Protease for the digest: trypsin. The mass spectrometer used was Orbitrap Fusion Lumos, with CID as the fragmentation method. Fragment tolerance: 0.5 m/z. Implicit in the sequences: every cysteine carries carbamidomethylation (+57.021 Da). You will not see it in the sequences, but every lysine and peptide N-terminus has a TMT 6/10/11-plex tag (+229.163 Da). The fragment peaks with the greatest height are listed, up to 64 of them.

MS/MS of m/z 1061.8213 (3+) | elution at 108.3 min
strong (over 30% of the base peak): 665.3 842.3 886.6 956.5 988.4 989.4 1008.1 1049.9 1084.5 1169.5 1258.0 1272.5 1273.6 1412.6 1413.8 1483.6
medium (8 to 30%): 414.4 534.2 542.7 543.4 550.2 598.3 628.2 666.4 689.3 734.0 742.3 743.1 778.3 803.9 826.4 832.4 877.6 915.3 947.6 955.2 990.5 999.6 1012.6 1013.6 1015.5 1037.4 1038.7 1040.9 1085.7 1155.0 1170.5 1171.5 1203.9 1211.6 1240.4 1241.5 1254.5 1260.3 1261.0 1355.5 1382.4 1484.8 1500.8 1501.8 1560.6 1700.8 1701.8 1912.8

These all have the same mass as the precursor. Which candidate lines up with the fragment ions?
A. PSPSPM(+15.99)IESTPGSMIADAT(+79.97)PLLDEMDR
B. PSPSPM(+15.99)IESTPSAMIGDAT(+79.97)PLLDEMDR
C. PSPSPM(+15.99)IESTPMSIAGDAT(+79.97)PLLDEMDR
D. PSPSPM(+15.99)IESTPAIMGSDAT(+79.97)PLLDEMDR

C = PSPSPM(+15.99)IESTPMSIAGDAT(+79.97)PLLDEMDR. Matches among the b and y ions: 15 for A, 16 for B, 20 for C and 15 for D.

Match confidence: very strong
Matched peaks: 414.4 b2 | 550.2 y4 | 598.3 b4 | 665.3 y5 | 666.4 y5 isotope | 742.3 y13++ | 778.3 y6 | 842.3 b6 or y15++ | 877.6 b15-H2O++ | 886.6 b15++ | 915.3 b16++ | 956.5 y17++ | 988.4 y8 | 989.4 y8 isotope | 1008.1 b18++ | 1084.5 b8 | 1155.0 b21-H3PO4++ | 1169.5 y9 | 1170.5 y9 isotope | 1203.9 b21++ | 1211.6 b22-H3PO4++ | 1240.4 y10 | 1241.5 y10 isotope | 1254.5 b10-H2O | 1260.3 b22++ | 1272.5 b10 | 1355.5 y11 | 1382.4 b24++ | 1412.6 y12 | 1413.8 y12 isotope | 1483.6 y13 | 1484.8 y13 isotope | 1500.8 b12 | 1501.8 b12 isotope | 1700.8 b14 | 1701.8 b14 isotope